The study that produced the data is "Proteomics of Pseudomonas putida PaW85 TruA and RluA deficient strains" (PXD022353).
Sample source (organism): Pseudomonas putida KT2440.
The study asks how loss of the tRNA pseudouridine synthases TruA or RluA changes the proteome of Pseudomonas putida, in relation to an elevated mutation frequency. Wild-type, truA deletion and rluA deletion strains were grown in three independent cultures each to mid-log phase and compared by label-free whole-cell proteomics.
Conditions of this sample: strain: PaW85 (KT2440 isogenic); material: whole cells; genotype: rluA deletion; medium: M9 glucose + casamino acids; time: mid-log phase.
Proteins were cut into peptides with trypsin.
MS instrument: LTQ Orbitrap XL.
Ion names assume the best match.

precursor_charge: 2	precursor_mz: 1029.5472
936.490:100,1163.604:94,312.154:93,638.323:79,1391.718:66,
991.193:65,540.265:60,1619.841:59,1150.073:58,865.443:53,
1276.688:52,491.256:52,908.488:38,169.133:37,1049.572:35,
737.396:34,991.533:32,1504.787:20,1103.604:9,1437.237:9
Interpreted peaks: 312.154 int(PVD); 491.256 y4; 540.265 int(PVDLD); 638.323 y5; 737.396 y6; 865.443 y7; 908.488 y16++; 936.490 y8; 1049.572 y9; 1163.604 y10; 1276.688 y11; 1391.718 y12; 1504.787 y13; 1619.841 y14
Possible peptides:
1. LEPVDLDLNLAQVFSQTR (confident)
Modifications: none
Formula: C91H148N24O30
Share of listed intensity explained: 80%
Cleavages seen: 12 of 17
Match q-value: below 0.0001
From protein: Glucose-6-phosphate 1-dehydrogenase (zwf, Q88C32)
Position in protein: 395-412
Protein's organism: Pseudomonas putida